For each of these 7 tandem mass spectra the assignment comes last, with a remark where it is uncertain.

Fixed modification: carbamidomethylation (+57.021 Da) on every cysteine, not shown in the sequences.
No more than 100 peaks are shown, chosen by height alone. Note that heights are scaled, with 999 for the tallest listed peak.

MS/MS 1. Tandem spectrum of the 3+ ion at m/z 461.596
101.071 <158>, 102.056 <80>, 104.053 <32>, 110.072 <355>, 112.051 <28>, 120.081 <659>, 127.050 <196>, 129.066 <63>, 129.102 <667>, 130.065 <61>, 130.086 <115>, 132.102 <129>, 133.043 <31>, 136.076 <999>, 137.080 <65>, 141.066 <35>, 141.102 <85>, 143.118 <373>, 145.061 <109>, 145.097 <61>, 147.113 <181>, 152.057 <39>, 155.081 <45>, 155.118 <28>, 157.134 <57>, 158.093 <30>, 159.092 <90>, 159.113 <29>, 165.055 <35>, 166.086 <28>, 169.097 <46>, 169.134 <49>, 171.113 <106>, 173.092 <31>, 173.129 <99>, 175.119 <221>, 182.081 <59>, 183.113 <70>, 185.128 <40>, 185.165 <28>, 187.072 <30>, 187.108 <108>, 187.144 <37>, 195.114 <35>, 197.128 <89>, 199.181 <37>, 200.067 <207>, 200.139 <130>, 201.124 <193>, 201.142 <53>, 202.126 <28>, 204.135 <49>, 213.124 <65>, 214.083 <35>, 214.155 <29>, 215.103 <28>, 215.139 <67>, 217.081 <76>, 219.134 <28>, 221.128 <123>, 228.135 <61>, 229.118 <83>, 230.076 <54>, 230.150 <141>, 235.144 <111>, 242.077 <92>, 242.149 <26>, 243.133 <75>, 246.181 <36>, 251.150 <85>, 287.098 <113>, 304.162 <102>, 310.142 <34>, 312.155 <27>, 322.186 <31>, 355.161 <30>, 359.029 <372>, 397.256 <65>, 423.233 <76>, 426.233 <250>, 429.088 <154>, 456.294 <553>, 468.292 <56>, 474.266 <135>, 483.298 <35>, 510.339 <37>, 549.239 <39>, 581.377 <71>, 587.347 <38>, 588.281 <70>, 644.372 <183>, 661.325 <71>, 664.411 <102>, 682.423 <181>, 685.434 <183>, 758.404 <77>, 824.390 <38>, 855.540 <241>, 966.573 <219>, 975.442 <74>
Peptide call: no reliable match

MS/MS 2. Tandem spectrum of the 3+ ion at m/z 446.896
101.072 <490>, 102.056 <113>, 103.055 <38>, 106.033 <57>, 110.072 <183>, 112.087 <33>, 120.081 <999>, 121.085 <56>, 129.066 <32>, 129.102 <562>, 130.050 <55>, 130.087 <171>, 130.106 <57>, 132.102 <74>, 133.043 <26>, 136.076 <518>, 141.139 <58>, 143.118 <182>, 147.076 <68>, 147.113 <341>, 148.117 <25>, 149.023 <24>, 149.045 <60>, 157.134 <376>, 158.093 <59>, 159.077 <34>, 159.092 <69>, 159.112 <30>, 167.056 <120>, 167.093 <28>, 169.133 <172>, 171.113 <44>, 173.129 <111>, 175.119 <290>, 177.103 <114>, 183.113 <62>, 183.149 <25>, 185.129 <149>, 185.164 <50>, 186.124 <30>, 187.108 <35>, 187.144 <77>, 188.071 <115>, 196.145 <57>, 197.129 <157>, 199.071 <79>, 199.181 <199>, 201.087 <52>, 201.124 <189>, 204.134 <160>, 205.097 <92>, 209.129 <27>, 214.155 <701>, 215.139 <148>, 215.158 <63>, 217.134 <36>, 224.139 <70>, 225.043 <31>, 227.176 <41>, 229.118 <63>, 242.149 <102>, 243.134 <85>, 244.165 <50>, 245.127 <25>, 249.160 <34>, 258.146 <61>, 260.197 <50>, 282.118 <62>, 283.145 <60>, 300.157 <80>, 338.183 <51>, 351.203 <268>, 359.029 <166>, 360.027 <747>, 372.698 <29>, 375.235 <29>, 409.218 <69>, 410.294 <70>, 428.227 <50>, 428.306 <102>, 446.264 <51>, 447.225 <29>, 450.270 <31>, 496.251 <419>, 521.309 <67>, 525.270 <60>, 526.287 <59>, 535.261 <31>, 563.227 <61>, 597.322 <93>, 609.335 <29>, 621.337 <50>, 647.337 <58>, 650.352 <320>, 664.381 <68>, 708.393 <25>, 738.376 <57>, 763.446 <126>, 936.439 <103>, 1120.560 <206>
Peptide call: no reliable match

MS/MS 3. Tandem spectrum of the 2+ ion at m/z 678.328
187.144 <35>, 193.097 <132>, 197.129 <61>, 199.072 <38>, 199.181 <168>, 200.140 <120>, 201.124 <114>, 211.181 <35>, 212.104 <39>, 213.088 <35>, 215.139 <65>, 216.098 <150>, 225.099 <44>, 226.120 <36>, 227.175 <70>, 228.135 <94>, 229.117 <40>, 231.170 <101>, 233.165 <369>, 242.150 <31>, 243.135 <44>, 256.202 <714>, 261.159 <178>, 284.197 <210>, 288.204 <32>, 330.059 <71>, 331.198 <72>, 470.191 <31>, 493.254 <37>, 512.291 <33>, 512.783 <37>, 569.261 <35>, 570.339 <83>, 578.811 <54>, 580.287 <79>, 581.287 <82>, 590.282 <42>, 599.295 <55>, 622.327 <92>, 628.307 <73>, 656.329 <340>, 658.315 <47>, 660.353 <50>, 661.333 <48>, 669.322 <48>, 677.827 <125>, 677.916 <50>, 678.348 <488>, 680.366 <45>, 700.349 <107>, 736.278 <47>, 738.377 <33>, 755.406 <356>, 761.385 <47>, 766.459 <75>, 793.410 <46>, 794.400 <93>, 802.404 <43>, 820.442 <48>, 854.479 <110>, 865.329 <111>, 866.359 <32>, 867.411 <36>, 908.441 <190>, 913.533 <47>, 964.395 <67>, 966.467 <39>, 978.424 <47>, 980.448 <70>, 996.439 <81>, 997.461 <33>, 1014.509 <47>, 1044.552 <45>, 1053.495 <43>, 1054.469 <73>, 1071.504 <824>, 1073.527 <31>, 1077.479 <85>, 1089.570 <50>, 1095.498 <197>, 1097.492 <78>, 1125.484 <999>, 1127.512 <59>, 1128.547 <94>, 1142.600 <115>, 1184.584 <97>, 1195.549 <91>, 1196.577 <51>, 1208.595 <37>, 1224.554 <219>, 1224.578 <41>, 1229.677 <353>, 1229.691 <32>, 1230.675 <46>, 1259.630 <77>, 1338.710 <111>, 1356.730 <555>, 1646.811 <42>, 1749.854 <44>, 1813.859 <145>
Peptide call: unassigned

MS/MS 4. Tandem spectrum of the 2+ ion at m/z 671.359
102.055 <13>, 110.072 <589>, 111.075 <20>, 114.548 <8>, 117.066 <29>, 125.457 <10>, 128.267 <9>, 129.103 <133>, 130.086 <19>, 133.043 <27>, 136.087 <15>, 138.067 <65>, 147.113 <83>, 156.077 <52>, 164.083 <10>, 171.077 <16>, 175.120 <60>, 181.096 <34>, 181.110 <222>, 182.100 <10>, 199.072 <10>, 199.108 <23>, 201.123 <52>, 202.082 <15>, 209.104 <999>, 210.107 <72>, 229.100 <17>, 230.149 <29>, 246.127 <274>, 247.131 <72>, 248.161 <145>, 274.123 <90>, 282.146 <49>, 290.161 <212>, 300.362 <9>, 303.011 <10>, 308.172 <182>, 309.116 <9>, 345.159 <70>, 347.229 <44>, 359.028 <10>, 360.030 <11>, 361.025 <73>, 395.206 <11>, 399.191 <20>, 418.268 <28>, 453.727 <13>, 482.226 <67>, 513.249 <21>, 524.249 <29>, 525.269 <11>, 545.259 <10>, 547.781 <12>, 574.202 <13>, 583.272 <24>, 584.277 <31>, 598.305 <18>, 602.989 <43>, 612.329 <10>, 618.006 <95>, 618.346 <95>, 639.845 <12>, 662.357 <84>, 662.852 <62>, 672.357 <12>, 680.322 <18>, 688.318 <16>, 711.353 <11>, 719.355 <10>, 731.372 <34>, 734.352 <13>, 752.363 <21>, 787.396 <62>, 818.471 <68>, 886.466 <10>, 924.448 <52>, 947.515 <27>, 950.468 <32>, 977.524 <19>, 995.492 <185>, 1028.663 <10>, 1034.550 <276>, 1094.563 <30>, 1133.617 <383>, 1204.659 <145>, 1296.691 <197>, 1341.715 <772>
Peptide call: no reliable match

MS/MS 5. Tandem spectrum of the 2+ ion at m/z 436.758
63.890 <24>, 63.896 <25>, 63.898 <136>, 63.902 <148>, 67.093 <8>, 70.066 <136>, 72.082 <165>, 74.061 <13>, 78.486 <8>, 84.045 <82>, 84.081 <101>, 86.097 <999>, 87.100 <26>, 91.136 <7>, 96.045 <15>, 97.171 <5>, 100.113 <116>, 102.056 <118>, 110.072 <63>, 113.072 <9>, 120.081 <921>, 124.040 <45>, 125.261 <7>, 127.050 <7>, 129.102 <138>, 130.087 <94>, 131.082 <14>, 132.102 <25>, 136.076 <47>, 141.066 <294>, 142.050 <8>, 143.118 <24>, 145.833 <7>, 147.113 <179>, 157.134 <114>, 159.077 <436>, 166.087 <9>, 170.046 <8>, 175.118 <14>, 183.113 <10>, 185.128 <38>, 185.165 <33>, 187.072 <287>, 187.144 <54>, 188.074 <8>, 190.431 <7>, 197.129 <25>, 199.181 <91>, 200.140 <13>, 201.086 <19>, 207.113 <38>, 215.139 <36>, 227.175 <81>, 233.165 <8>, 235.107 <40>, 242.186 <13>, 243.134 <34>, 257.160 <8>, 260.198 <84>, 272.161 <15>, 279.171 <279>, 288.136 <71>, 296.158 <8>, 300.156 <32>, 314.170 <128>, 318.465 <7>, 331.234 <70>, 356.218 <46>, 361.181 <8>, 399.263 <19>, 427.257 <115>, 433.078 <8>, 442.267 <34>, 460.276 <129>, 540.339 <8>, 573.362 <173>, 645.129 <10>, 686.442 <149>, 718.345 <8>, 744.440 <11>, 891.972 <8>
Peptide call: GELLEAIK 0.95
Order taken from the database: G1-E2
Peak identities: [(84.045, "imm. E-H2O"), (84.081, "imm. K-NH3"), (86.097, "imm. L/I"), (87.100, "imm. L/I 13C"), (102.056, "imm. E"), (129.102, "y1-H2O"), (130.087, "y1-NH3"), (147.113, "y1"), (157.134, "AI-CO internal"), (159.077, "a2"), (185.128, "AI internal"), (187.072, "b2"), (188.074, "b2 13C"), (199.181, "LL-CO internal"), (201.086, "EA internal"), (215.139, "EL-CO internal"), (227.175, "LL internal"), (242.186, "y2-H2O"), (243.134, "EL internal"), (260.198, "y2"), (272.161, "a3"), (296.158, "LEA-H2O internal"), (300.156, "b3"), (314.170, "LEA internal"), (331.234, "y3"), (356.218, "ELL internal"), (427.257, "LLEA internal"), (442.267, "y4-H2O"), (460.276, "y4"), (573.362, "y5"), (686.442, "y6")]

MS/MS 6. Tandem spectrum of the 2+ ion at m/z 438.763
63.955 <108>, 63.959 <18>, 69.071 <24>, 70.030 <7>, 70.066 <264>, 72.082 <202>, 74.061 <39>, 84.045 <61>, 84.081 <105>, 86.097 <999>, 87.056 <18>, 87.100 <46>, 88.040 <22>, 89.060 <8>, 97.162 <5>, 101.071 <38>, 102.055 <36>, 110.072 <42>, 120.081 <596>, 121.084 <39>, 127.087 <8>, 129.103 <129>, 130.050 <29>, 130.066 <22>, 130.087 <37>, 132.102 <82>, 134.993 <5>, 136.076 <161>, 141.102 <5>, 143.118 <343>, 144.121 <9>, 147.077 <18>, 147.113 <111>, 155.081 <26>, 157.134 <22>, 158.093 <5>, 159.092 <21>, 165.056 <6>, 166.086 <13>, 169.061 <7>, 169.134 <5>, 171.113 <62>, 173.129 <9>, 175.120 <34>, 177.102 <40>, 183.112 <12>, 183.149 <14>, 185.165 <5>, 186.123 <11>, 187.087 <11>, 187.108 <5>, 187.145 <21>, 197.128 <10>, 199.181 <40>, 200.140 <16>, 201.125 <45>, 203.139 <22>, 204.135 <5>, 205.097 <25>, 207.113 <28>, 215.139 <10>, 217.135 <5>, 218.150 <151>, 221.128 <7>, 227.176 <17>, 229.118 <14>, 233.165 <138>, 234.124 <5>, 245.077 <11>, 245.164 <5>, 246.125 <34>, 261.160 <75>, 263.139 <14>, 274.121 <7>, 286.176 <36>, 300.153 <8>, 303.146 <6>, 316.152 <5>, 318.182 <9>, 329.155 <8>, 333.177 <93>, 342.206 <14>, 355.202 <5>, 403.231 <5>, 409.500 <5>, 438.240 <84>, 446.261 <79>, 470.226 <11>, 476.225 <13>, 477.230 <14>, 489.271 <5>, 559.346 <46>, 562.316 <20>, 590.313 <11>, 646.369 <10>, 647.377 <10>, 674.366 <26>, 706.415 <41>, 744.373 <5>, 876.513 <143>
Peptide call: GLFIIDAK 0.95
Order taken from the database: G1-L2
Peak identities: [(84.081, "imm. K-NH3"), (86.097, "imm. L/I"), (87.100, "imm. L/I 13C"), (88.040, "imm. D"), (120.081, "imm. F"), (121.084, "imm. F 13C"), (129.103, "y1-H2O"), (130.087, "y1-NH3"), (143.118, "a2"), (144.121, "a2 13C"), (147.113, "y1"), (171.113, "b2"), (199.181, "II-CO internal"), (200.140, "y2-H2O"), (201.125, "y2-NH3"), (218.150, "y2"), (227.176, "II internal"), (229.118, "ID internal"), (233.165, "LF-CO internal"), (261.160, "LF internal"), (300.153, "IDA internal"), (316.152, "y3-NH3"), (318.182, "b3"), (333.177, "y3"), (342.206, "IID internal"), (446.261, "y4"), (489.271, "FIID internal"), (559.346, "y5"), (706.415, "y6")]

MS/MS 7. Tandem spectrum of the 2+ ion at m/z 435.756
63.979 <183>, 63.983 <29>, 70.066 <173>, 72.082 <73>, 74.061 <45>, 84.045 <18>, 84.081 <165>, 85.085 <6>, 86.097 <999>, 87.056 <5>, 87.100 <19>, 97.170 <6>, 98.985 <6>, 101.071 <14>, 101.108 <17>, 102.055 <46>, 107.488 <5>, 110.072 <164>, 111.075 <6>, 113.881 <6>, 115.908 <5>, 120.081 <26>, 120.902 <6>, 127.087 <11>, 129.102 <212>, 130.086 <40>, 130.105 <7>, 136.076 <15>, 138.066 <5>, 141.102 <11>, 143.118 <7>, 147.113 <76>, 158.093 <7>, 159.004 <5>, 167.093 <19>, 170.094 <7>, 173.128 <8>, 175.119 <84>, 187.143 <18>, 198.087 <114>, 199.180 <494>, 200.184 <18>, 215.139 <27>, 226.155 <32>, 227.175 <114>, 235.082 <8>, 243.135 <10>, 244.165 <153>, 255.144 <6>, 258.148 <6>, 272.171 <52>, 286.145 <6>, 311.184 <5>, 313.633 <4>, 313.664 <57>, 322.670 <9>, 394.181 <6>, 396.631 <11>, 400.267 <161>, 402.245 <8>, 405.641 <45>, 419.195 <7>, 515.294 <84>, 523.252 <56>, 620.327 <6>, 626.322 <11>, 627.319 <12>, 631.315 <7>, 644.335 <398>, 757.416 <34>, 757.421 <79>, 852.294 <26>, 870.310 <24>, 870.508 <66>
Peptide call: LIEDKPR 0.95
Order taken from the database: none
Peak identities: [(70.066, "imm. P"), (84.045, "imm. E-H2O"), (84.081, "imm. K-NH3"), (85.085, "imm. K-NH3 13C"), (86.097, "imm. L/I"), (87.100, "imm. L/I 13C"), (101.108, "imm. K"), (102.055, "imm. E"), (158.093, "y1-NH3"), (175.119, "y1"), (199.180, "a2"), (200.184, "a2 13C"), (215.139, "IE-CO internal"), (226.155, "KP internal"), (227.175, "b2"), (243.135, "IE internal"), (255.144, "y2-NH3"), (258.148, "y4²⁺"), (272.171, "y2"), (313.664, "y5-H2O²⁺"), (322.670, "y5²⁺"), (400.267, "y3"), (515.294, "y4"), (626.322, "y5-H2O"), (644.335, "y5"), (757.421, "y6"), (870.508, "prec")]

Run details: The material is from Mus musculus. Digested with trypsin. Source instrument: timsTOF. The software merged each recognised isotope cluster into one peak at charge 1.